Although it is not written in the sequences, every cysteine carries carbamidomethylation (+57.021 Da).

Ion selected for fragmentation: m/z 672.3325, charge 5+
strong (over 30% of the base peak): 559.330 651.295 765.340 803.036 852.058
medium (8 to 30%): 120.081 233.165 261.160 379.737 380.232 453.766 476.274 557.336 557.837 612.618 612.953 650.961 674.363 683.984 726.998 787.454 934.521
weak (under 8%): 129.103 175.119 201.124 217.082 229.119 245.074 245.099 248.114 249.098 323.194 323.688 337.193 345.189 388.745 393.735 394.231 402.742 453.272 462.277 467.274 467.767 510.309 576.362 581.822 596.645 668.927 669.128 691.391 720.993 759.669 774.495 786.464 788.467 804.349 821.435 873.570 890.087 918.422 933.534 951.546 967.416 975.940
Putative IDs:
1) QHKPSIIFIDEVDSLCGSRNENESEAARR (confidence 90%)
Molecular formula: C139H225N45O50S
Calculated monoisotopic mass: 3356.6168 Da
Share of listed intensity explained: 69%
Bond coverage: 10 of 28
Taxon: Homo sapiens
Fragment annotation: 120.081 = Imm-F, 175.119 = y(1), 201.124 = SI internal, 217.082 = ES internal, 229.119 = ID internal, 233.165 = IF-CO internal, 248.114 = b(2)-H2O, 249.098 = b(2)-NH3, 261.160 = IF internal, 337.193 = b(6)-H2O++, 345.189 = y(6)++, 393.735 = b(7)-H2O++, 394.231 = b(7)-NH3++, 402.742 = b(7)++, 467.274 = b(8)-H2O++, 476.274 = b(8)++, 581.822 = b(10)-NH3++, 612.618 = y(16)+++, 612.953 = y(16)+++ isotope, 650.961 = y(17)+++, 651.295 = y(17)+++ isotope, 668.927 = precursor-NH3^5, 669.128 = precursor-NH3^5 isotope, 674.363 = b(6)-NH3, 683.984 = y(18)+++, 691.391 = b(6), 726.998 = y(19)+++, 765.340 = y(20)+++, 786.464 = b(7)-H2O, 787.454 = b(7)-NH3, 803.036 = y(21)+++, 852.058 = y(22)+++, 918.422 = y(16)++, 933.534 = b(8)-H2O, 934.521 = b(8)-NH3, 951.546 = b(8), 975.940 = y(17)++

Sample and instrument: Origin (species): Homo sapiens. Digested with trypsin. The fragmentation method was HCD.